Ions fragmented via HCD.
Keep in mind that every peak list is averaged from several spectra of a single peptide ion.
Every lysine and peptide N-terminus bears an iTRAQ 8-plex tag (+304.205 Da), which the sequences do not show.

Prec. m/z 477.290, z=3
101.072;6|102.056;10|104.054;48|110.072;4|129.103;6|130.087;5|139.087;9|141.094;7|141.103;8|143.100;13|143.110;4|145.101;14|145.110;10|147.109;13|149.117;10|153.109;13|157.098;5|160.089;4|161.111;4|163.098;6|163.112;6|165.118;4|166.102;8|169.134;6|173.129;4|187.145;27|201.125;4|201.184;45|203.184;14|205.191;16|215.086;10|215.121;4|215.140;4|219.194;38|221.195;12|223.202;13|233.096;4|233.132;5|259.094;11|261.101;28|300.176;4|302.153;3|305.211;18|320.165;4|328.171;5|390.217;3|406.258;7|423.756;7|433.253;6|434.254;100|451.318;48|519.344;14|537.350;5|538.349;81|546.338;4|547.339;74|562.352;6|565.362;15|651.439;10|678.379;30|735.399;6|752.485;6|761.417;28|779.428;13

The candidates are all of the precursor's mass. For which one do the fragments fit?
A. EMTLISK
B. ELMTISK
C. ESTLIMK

Choose B, ELMTISK. Looking at matched b and y ions, we get 5 for A, 8 for B and 3 for C.

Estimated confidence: 99%
Fragment ions: y_1+ (451.318) | y_2+ (538.349) | y_3+ (651.439) | y_4+ (752.485) | b_1+ (434.254) | b_2+ (547.339) | b_3+ (678.379) | b_4+ (779.428) | b_4-H2O+ (761.417) | a_1+ (406.258) | a_2+ (519.344) | internal IS-CO (173.129) | internal TI-CO (187.145) | internal IS (201.125) | internal MT-H2O (215.086) | internal TI (215.140) | internal MT (233.096) | imm E (102.056) | imm M (104.054) | tag ion (305.211)